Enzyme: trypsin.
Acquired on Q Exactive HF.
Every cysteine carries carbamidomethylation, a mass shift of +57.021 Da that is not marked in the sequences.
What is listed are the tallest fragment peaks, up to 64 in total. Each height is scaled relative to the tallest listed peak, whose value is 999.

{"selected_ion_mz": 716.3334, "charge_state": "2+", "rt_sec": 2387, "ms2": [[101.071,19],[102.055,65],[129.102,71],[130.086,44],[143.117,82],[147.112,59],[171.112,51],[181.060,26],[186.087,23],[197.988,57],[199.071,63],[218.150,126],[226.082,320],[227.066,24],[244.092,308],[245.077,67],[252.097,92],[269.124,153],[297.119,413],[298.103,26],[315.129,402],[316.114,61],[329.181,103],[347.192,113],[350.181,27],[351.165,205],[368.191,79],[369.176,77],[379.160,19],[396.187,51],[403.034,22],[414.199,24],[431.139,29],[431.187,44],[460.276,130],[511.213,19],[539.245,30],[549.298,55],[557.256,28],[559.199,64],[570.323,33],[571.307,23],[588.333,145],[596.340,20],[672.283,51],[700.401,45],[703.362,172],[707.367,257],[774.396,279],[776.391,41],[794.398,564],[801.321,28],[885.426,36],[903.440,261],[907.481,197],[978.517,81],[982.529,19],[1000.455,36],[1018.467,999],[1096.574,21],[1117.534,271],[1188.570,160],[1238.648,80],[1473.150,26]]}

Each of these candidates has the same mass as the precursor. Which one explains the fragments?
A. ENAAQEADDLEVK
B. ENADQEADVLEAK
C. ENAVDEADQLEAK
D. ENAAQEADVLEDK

Which one? C, ENAVDEADQLEAK. Series b and y, matched ions: 5 for A, 8 for B, 14 for C and 5 for D.

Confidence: 99%
Peak labels: [(1018.467, "y9"), (297.119, "b3-H2O"), (315.129, "b3"), (226.082, "b2-H2O"), (244.092, "b2"), (774.396, "y7"), (1117.534, "y10"), (903.440, "y8"), (703.362, "y6"), (1188.570, "y11"), (588.333, "y5"), (460.276, "y4"), (218.150, "y2"), (347.192, "y3"), (329.181, "y3-H2O"), (143.117, "internal-AV-CO"), (129.102, "y1-H2O"), (245.077, "internal-DE"), (102.055, "a1"), (316.114, "internal-DEA"), (147.112, "y1"), (171.112, "internal-AV"), (396.187, "b4-H2O"), (130.086, "y1-NH3"), (1000.455, "y9-H2O"), (885.426, "y8-H2O"), (570.323, "y5-H2O"), (431.139, "internal-DEAD"), (298.103, "b3-NH3"), (414.199, "b4"), (227.066, "b2-NH3"), (186.087, "internal-NA"), (571.307, "y5-NH3"), (101.071, "immonium Q"), (511.213, "b5-H2O")]
Likely interfering peptide: KGVLTNSPGQGGAAISGTSLSSR/3 at m/z 715.71, with y5 549.298, b7 700.401, y7 707.367, y8 794.398, y9 907.481, y10 978.517, b10 982.529, b12 1096.574, b14 1238.648